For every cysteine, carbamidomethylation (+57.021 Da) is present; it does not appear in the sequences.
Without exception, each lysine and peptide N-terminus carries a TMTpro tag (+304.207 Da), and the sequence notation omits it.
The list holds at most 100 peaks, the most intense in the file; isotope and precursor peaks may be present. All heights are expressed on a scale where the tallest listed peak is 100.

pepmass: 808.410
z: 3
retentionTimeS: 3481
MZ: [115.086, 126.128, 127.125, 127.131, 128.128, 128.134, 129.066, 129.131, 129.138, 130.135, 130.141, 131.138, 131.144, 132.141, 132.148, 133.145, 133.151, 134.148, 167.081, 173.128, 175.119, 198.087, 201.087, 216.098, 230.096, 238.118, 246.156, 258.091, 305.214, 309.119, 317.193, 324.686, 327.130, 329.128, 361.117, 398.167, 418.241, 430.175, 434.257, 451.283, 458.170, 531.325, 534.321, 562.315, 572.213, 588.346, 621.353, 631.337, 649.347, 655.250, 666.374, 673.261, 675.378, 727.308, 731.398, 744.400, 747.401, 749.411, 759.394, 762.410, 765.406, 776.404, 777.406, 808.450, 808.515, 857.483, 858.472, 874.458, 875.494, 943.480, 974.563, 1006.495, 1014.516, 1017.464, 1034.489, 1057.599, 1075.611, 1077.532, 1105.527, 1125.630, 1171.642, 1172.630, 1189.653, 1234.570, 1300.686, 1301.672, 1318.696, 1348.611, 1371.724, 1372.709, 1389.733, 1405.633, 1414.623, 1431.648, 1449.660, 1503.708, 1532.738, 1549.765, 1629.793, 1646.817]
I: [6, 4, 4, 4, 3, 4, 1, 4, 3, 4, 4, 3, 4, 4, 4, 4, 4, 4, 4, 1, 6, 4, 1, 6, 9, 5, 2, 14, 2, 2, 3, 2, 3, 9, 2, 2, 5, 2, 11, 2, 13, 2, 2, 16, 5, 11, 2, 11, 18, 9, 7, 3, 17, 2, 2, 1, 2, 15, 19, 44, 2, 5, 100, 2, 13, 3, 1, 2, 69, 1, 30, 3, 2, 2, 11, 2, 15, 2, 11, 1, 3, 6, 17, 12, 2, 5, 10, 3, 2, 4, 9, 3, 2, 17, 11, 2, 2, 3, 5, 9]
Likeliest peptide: EQSQPCAENTVLSSGLTAAR (high)
PTMs: only the fixed ones; Theoretical neutral mass: 2422.2083 Da; Intensity explained: 89%; Bonds covered: 19 of 19; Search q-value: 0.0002; Measured neutral mass: 2422.208 Da; Order not fixed by the main ion series: none
Labelled peaks: y_1 = 175.119 | y_2 = 246.156 | y_3 = 317.193 | y_4 = 418.241 | y_5 = 531.325 | y_6 = 588.346 | y_7 = 675.378 | y_8 = 762.410 | y_9 = 875.494 | y_10 = 974.563 | y_11 = 1075.611 | y_12 = 1189.653 | y_13 = 1318.696 | y_14 = 1389.733 | y_15 = 1549.765 | y_16 = 1646.817 | b_1 = 434.257 | b_2 = 562.315 | b_3 = 649.347 | b_4 = 777.406 | b_5 = 874.458 | b_6 = 1034.489 | b_7 = 1105.527 | b_8 = 1234.570 | b_9 = 1348.611 | b_10 = 1449.660 | y_8-H2O = 744.400 | y_9-H2O = 857.483 | y_9-NH3 = 858.472 | y_11-H2O = 1057.599 | y_12-H2O = 1171.642 | y_12-NH3 = 1172.630 | y_13-H2O = 1300.686 | y_13-NH3 = 1301.672 | y_14-H2O = 1371.724 | y_14-NH3 = 1372.709 | y_15-NH3 = 1532.738 | y_16-NH3 = 1629.793 | b_3-H2O = 631.337 | b_4-H2O = 759.394 | b_6-NH3 = 1017.464 | b_10-H2O = 1431.648 | a_2 = 534.321 | a_3 = 621.353 | a_4 = 749.411 | a_6 = 1006.495 | a_7 = 1077.532 | int(QS-H2O) = 198.087 | int(AE) = 201.087 | int(QS) = 216.098 | int(PC-CO) = 230.096 | int(PC) = 258.091 | int(PCA) = 329.128 | int(CAE) = 361.117 | int(PCAE) = 458.170 | int(PCAEN) = 572.213 | int(PCAENT) = 673.261 | tag ion = 305.214 | reporter = 126.128 | reporter = 127.125 | reporter = 127.131 | reporter = 128.128 | reporter = 128.134 | reporter = 129.131 | reporter = 129.138 | reporter = 130.135 | reporter = 130.141 | reporter = 131.138 | reporter = 131.144 | reporter = 132.141 | reporter = 132.148 | reporter = 133.145 | reporter = 133.151 | reporter = 134.148

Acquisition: Species: Rattus norvegicus. Experimental condition: material: hippocampus; time: young adult (8 weeks old at start); tmt mix: ethanol gavage and water gavage rats; fraction: 16. Protein digestion was performed with trypsin. Which instrument? Q Exactive HF.